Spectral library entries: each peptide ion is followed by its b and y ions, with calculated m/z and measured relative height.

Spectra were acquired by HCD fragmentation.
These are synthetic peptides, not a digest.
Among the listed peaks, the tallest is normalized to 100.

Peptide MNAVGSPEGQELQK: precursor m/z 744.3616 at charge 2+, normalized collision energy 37
147.113,5 (y1) / 246.091,100 (b2) / 275.171,8 (y2) / 317.128,84 (b3) / 388.255,9 (y3) / 464.740,6 (y8 2+) / 517.298,12 (y4) / 645.357,1 (y5) / 702.378,21 (y6) / 831.421,5 (y7) /
928.473,41 (y8) / 1015.505,7 (y9) / 1072.527,25 (y10) / 1171.595,6 (y11) / 1242.632,1 (y12)

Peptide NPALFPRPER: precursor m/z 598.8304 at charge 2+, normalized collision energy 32
175.119,100 (y1) / 212.103,71 (b2) / 283.140,68 (b3) / 327.688,9 (y5 2+) / 396.224,40 (b4) / 401.214,42 (y3) / 457.764,7 (y7 2+) / 493.283,20 (y8 2+) / 511.775,4 (b9 2+) / 541.809,97 (y9 2+) /
543.293,16 (b5) / 654.368,48 (y5) / 796.446,14 (b7) / 801.437,42 (y6) / 914.521,27 (y7) / 985.558,10 (y8) / 1022.542,77 (b9)

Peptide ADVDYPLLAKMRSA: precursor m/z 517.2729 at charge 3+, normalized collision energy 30
187.071,27 (b2) / 286.140,3 (b3) / 333.188,2 (y3) / 388.726,4 (y7 2+) / 401.167,3 (b4) / 445.268,5 (y8 2+) / 464.229,9 (y4) / 493.794,100 (y9 2+) / 575.326,73 (y10 2+) / 592.324,14 (y5) /
632.840,85 (y11 2+) / 663.361,28 (y6) / 682.374,47 (y12 2+) / 739.887,22 (y13 2+) / 776.445,20 (y7) / 889.529,8 (y8) / 986.582,26 (y9)